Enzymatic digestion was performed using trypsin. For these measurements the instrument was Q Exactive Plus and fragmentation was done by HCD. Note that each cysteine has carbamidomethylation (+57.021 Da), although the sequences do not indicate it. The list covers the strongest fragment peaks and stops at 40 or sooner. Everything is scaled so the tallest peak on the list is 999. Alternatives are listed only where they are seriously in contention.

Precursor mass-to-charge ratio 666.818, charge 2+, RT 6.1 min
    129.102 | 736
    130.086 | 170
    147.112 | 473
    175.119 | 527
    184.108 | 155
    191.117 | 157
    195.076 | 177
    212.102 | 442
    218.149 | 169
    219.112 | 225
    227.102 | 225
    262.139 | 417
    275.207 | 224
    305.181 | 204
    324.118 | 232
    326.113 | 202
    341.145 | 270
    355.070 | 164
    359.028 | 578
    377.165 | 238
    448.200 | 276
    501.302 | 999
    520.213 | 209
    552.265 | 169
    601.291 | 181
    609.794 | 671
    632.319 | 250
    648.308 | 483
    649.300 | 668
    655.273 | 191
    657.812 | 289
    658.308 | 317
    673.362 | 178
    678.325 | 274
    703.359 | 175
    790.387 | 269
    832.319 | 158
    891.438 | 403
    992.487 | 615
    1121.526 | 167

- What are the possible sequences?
  NPETTSSDPEKK (very high)

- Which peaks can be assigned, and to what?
  147.112 y1, 275.207 y2, 501.302 y4, 703.359 y6, 790.387 y7, 891.438 y8, 992.487 y9, 1121.526 y10, 609.794 y11++, 212.102 b2, 341.145 b3, 129.102 y1-H2O, 130.086 y1-NH3, 552.265 y10-H2O++, 195.076 b2-NH3, 324.118 b3-NH3, 184.108 a2, 657.812 precursor-H2O++, 658.308 precursor-NH3++, 227.102 internal PE, 377.165 internal TTSS

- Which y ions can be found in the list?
  y1, y2, y4, y6, y7, y8, y9, y10 and y11.

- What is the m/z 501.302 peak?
  m/z 501.302 = y4; the last 4 residues (PEKK), charge 1+.

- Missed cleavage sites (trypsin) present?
  Missed after K11; count 1.